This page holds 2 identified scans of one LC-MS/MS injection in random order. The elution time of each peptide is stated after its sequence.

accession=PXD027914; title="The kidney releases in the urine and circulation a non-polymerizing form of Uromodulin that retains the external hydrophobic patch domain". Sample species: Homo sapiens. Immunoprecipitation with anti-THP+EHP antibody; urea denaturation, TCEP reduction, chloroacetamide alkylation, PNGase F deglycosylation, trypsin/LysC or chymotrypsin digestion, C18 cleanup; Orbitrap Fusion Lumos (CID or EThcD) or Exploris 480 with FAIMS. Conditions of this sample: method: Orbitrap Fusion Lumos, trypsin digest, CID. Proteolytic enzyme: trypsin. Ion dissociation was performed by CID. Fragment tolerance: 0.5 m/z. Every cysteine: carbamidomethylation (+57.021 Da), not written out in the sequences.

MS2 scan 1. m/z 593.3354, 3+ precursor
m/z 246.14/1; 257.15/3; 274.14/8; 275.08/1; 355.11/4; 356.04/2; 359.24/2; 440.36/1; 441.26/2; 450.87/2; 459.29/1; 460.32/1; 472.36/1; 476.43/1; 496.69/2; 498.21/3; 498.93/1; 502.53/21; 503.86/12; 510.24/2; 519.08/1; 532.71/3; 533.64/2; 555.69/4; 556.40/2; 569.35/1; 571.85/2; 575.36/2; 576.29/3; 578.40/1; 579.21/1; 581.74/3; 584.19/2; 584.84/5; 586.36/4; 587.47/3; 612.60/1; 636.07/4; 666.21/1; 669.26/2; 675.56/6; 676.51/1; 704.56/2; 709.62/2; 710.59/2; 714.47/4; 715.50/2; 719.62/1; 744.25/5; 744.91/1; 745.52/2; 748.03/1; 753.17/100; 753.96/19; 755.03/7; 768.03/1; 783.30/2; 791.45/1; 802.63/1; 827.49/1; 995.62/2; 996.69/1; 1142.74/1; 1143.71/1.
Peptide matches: {"LCPHKFPAIQNLALR": "99%"}
Fragment annotation:
274.14 b2
498.21 y9 2+
502.53 y13 3+
532.71 b9 2+
586.36 y5
636.07 y11 2+
704.56 y12 2+
714.47 y6
715.50 y6 isotope
753.17 y13 2+
783.30 b6
995.62 y9
996.69 y9 isotope
Elution time: 66.6 minutes

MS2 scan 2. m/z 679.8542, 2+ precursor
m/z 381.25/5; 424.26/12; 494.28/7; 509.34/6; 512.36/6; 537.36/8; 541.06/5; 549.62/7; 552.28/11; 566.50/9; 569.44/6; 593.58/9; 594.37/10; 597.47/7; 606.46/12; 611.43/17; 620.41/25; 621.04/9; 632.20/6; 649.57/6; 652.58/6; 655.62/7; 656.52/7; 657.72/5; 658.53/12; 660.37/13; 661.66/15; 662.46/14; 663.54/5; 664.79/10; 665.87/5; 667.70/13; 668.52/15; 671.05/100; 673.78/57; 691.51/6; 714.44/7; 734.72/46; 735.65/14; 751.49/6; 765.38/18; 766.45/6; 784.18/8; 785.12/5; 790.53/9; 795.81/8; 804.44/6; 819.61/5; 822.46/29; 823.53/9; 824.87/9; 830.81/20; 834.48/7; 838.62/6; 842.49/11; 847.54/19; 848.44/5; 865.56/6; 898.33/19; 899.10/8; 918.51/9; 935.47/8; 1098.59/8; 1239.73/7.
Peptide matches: {"FLYLGPFKDSAT": "99%"}
Fragment annotation:
424.26 b3
509.34 a4
537.36 b4
594.37 b5
606.46 y11 2+
620.41 b11 2+
671.05 p-H2O 2+
691.51 b6
765.38 y7
766.45 y7 isotope
804.44 y8-H2O
822.46 y8
823.53 y8 isotope
838.62 b7
918.51 y9-NH3
935.47 y9
1098.59 y10
1239.73 b11
Elution time: 102.6 minutes